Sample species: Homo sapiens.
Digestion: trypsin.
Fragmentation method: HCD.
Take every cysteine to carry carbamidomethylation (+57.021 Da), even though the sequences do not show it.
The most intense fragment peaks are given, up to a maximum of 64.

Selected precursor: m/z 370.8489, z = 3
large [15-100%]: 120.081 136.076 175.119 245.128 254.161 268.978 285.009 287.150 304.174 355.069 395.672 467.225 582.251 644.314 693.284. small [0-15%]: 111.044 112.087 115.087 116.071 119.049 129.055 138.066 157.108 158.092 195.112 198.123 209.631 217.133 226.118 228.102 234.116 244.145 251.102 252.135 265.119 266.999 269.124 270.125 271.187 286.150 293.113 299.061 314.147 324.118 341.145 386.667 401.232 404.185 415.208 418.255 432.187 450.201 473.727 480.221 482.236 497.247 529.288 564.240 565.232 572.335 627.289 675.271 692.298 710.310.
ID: FRPQDYQ[+0.9840]R
How sure: 99%
Molecular formula: C49H71N15O15 | Calculated mass: 1109.5254 Da | Intensity explained: 59% | Backbone bonds with an ion: 6 of 7 | Measured neutral mass: 1109.525 Da | Order taken from the database: Y6-Q7
Peak labels: 112.087: imm(R-17) | 120.081: imm(F) | 136.076: imm(Y) | 157.108: y_1-18 | 158.092: y_1-17 | 175.119: y_1 | 198.123: internal-PQ-28 | 226.118: internal-PQ | 234.116: y_3^2 | 254.161: internal-RP | 265.119: internal-YQ[+0.9840]-28 | 286.150: y_2-18 | 287.150: b_2-17 | 293.113: internal-YQ[+0.9840] | 304.174: b_2 | 314.147: b_5-17^2 | 341.145: internal-PQD | 401.232: b_3 | 450.201: y_3-17 | 467.225: y_3 | 473.727: y_7-17^2 | 482.236: y_7^2 | 497.247: internal-RPQD | 529.288: b_4 | 564.240: y_4-18 | 582.251: y_4 | 627.289: b_5-17 | 644.314: b_5 | 692.298: y_5-18 | 693.284: y_5-17 | 710.310: y_5